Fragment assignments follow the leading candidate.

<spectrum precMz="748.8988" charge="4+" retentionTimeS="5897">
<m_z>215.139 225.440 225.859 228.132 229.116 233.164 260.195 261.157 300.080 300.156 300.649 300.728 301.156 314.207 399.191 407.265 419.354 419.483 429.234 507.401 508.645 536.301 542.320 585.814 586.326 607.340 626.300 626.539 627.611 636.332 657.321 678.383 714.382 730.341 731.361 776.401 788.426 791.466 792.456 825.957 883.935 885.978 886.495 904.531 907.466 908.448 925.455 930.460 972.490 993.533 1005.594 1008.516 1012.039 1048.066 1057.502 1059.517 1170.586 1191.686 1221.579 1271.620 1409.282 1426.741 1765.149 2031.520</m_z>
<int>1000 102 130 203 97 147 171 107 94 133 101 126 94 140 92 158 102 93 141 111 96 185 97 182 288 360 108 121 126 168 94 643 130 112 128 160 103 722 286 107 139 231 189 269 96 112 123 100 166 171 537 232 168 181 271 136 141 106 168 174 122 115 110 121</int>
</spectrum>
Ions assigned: 215.139: b2, 260.195: y2, 300.156: internal DIA, 314.207: b3, 407.265: y3, 429.234: b4, 536.301: y4, 542.320: b5, 607.340: y5, 636.332: b12++, 678.383: y6, 714.382: b14++, 791.466: y7, 1005.594: y9, 1191.686: y11
Sequences that fit: {"TLVDIAKSQDAEVGDGTTSVTLLAAEFLK": "99%"}
Modifications: none; Mass error: +0.3 ppm; Matched intensity: 40%; Bond coverage: 14 of 28; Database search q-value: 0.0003; Protein: T-complex protein 1 subunit eta (CCT7, Q99832); Residues: 78-106; Protein's organism: Homo sapiens; Observed mass: 2991.566 Da; Order not fixed by the main ion series: T1-L2, A6-E12, V13-G14, D15-T18, S19-V20, T21-L22, L28-K29

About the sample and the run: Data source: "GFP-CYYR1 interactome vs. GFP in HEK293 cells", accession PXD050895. In terms of species, the sample is from Homo sapiens. Sample details: strain: HEK293; material: cell lysate; extract: GFP-Trap affinity pull-down. The peptides come from proteins digested with trypsin. Peptides were fragmented with HCD and the spectra were recorded on Q Exactive HF-X.